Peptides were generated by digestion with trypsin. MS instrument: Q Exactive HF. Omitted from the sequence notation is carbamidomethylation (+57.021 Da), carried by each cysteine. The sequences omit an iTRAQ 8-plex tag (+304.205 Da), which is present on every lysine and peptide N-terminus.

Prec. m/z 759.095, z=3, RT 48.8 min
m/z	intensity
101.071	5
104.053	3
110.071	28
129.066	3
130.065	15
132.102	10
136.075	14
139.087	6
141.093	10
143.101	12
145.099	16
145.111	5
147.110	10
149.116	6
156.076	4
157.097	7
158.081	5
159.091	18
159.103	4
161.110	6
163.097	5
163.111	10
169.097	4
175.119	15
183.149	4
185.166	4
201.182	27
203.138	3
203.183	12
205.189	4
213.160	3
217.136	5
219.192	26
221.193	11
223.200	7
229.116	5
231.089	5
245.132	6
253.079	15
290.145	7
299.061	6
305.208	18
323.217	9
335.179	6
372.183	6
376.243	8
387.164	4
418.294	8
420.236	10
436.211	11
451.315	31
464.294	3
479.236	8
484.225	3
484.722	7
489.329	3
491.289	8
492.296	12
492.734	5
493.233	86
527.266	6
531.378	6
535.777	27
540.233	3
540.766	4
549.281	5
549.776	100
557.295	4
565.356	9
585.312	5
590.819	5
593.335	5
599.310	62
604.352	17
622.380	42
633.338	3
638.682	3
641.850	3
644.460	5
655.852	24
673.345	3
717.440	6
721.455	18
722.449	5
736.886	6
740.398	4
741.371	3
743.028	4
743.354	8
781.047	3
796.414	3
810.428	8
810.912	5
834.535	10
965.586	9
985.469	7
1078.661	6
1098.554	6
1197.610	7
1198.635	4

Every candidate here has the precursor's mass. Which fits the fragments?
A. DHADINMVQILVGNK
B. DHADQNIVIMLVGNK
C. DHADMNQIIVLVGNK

Select B (DHADQNIVIMLVGNK).

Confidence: 0.99
Peak annotations:
  101.07 Q immonium
  104.05 M immonium
  110.07 H immonium
  157.10 int VG
  185.17 int IV-CO
  213.16 int IV
  217.14 int IM-CO
  245.13 int IM
  372.18 b4²⁺
  420.24 b1
  436.21 b5²⁺
  451.32 y1
  484.23 b6-H2O²⁺
  484.72 b6-NH3²⁺
  493.23 b6²⁺
  540.77 b7-H2O²⁺
  549.78 b7²⁺
  557.30 b2
  565.36 y2
  599.31 b8²⁺
  622.38 y3
  655.85 b9²⁺
  721.46 y4
  743.35 b4
  834.54 y5
  965.59 y6
  985.47 b6
  1078.66 y7
  1098.55 b7
  1197.61 b8